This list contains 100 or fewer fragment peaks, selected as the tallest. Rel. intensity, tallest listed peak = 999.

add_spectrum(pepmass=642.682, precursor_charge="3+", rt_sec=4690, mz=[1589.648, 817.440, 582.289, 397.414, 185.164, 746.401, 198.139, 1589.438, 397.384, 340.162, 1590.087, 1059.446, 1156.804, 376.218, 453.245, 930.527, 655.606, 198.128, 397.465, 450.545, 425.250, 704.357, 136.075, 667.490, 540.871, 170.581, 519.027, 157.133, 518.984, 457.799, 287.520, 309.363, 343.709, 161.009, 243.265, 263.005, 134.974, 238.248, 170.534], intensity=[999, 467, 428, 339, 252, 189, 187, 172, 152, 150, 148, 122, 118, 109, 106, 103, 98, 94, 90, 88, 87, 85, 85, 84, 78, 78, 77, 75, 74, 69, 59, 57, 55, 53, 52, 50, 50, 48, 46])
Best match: LVPGGGAIEMALAQELTQK
Probability: 60%
Fragment annotation: 376.218: y3 | 746.401: y6 | 817.440: y7 | 930.527: y8 | 185.164: a2

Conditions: Organism of origin: Schistosoma mansoni. Sample conditions: material: esophageal fragment of adult worm; time: adult, 45 days after mouse infection. Digestion protease: trypsin. Instrument for these spectra: Q Exactive HF.